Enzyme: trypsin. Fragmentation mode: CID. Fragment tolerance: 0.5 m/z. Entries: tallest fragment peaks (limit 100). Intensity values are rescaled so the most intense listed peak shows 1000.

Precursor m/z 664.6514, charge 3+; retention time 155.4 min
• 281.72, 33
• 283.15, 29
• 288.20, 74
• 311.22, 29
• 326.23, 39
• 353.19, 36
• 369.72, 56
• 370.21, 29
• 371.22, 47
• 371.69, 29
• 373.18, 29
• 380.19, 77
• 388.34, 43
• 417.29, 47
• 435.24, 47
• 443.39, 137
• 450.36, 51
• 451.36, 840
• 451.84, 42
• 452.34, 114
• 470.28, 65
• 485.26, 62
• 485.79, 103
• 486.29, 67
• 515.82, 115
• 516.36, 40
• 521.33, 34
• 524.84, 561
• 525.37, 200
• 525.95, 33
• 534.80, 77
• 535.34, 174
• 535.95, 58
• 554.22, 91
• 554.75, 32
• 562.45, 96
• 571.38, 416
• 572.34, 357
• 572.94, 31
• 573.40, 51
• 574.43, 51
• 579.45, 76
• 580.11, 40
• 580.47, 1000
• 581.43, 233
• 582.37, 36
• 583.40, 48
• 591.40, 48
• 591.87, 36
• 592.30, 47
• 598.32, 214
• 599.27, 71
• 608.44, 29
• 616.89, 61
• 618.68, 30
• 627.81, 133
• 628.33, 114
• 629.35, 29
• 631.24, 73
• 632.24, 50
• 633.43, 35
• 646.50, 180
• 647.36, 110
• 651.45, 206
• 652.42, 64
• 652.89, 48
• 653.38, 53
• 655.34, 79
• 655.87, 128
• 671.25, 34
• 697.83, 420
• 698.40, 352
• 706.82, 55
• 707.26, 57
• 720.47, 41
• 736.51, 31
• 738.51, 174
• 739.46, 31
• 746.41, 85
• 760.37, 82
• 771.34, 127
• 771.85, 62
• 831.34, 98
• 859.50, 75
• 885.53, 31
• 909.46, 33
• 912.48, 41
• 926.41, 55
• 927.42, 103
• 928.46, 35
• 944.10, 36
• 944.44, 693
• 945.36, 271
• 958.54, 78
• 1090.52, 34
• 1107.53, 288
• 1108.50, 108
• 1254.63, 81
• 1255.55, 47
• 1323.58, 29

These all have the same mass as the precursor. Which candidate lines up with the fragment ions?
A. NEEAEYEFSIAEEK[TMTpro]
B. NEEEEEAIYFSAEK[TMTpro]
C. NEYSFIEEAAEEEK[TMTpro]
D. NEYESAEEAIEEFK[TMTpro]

B, peptide NEEEEEAIYFSAEK[TMTpro]. How many b and y ions match? 5 for A, 17 for B, 3 for C and 4 for D.

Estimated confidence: 99%
Fragment matches: b3 (373.18); y5++ (443.39); y1 (451.36); y6++ (524.84); b9++ (554.22); y2-H2O (562.45); y2 (580.47); y8++ (616.89); b10++ (627.81); b5 (631.24); y3 (651.45); y3 M+1 (652.42); b12-H2O++ (697.83); b12++ (706.82); y4-H2O (720.47); y4 (738.51); y4 M+1 (739.46); b6 (760.37); b13++ (771.34); b7 (831.34); y5 (885.53); b8-H2O (926.41); b8-NH3 (927.42); b8-NH3 M+1 (928.46); b8 (944.44); b8 M+1 (945.36); b9 (1107.53); b9 M+1 (1108.50); b10 (1254.63); b10 M+1 (1255.55); b11-H2O (1323.58)